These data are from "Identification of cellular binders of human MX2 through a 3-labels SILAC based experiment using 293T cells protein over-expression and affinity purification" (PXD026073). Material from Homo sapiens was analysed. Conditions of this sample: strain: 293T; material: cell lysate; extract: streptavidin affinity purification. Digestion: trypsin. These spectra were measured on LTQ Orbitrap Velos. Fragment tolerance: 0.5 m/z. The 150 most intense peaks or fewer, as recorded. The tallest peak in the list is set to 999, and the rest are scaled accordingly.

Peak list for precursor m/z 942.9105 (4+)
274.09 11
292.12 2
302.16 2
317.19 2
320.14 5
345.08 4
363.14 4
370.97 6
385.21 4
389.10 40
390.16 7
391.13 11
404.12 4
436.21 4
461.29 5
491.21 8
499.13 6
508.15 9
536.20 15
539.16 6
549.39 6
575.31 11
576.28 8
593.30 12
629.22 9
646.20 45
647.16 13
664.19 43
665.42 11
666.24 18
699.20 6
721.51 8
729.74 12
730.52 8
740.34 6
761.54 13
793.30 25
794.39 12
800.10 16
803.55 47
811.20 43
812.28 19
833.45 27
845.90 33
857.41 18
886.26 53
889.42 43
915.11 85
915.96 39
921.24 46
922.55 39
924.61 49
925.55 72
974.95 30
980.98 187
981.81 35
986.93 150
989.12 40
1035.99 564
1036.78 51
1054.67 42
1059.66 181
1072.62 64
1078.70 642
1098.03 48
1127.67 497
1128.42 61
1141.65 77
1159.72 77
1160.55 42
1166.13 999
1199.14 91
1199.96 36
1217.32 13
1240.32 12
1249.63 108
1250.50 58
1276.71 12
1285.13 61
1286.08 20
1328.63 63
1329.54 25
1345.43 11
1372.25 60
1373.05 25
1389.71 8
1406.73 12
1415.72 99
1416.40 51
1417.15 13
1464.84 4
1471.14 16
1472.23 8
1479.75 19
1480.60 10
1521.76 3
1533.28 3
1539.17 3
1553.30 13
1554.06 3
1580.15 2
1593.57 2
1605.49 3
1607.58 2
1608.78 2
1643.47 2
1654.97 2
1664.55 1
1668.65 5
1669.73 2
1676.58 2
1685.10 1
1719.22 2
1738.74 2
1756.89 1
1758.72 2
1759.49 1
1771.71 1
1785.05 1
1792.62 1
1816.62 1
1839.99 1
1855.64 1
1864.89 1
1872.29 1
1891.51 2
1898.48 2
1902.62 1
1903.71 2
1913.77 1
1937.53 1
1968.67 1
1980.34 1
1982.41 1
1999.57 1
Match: SWDFGAFQSSSATDSSMEEIFQHLM(+15.99)AYHQEASK
Confidence: fairly high, 90%
Lower-ranked matches: SWDFGAFQSSSATDSSM(+15.99)EEIFQHLMAYHQEASK (very low, 5%)
The doubt is over which residue is modified.
Modified residues: oxidation on M25
Explained intensity: 74%
Protein match: Interferon-induced GTP-binding protein Mx1 (MX1, P20591)
Species: Homo sapiens
Precursor neutral mass: 3767.613 Da
Residues whose order the peaks leave open: S1-W2, E19-I20, F21-K33
Peak identities, taking the likeliest candidate: y13²⁺ 803.55; y15²⁺ 924.61; y16²⁺ 989.12; y17²⁺ 1054.67; y18²⁺ 1098.03; y19²⁺ 1141.65; y20²⁺ 1199.14; y21²⁺ 1249.63; y21³⁺ 833.45; y22²⁺ 1285.13; y23²⁺ 1328.63; y23³⁺ 886.26; y24²⁺ 1372.25; y24³⁺ 915.11; y25²⁺ 1415.72; y26³⁺ 986.93; y27³⁺ 1035.99; y28³⁺ 1059.66; y29³⁺ 1078.70; y30³⁺ 1127.67; y31³⁺ 1166.13; b3 389.10; b6 664.19; b7 811.20; b6-H2O 646.20; b7-H2O 793.30; b8-H2O 921.24; b3 13C 390.16; b6-H2O 13C 647.16; b7-H2O 13C 794.39; b7 13C 812.28